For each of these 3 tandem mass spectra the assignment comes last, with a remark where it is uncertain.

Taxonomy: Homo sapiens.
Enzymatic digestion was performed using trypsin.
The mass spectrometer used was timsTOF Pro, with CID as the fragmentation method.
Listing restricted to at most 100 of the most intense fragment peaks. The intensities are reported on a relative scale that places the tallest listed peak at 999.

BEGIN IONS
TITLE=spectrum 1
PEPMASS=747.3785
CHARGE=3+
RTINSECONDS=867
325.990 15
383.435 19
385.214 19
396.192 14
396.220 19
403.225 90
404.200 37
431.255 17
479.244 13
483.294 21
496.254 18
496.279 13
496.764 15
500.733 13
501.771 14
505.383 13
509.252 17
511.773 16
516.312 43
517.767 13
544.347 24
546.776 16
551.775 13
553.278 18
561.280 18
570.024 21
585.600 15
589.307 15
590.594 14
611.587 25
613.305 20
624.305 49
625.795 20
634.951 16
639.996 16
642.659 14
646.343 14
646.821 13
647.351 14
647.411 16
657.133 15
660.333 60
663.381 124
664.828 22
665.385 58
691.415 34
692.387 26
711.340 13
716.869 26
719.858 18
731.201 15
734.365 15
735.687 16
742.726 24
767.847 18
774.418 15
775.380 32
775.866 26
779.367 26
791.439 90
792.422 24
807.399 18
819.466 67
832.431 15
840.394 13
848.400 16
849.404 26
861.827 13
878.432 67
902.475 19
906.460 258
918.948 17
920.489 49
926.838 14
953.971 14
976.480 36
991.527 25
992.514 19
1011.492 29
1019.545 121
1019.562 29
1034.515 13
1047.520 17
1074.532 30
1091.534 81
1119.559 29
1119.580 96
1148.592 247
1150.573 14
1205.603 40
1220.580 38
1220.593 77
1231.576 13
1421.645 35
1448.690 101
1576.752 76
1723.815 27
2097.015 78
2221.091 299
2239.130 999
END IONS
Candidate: KISEEWGFKDISTAQQMLK isolated at M+1 (confidence 40%)
Annotated peaks:
* 501.771 = y9-NH3(2+)
* 553.278 = b9(2+)
* 647.351 = y5
* 906.460 = y8
* 1019.562 = y9
* 1047.520 = y18-NH3(2+)
* 1220.593 = b10
* 2239.130 = parent

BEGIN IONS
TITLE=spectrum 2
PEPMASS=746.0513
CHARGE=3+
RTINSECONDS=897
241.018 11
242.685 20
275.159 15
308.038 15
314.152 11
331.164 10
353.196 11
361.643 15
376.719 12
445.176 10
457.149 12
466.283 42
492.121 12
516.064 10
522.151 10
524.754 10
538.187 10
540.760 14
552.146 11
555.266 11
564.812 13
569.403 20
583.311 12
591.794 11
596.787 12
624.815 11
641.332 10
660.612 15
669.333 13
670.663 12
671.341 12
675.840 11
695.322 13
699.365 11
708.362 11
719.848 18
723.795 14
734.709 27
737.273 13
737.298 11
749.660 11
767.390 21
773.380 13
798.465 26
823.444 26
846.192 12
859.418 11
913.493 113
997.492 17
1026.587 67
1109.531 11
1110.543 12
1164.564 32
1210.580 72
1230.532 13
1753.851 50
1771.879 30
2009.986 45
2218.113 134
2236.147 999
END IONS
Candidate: MKAHSFLMDFIHQVGLFGR isolated at M+2 (confidence 60%) or QDLKTVNSKQSDAIVDSLM[Oxidation]K (confidence 10%)
More than one sequence is compatible with the scan.
Annotated peaks, taking the likeliest candidate:
* 275.159 = y5(2+)
* 314.152 = b3-NH3
* 555.266 = b5
* 913.493 = y8
* 1026.587 = y9

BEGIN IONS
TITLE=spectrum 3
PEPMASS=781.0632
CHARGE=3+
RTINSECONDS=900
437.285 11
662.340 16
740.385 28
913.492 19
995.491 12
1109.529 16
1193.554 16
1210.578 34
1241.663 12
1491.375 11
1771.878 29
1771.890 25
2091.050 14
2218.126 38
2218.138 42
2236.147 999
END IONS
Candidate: no reliable match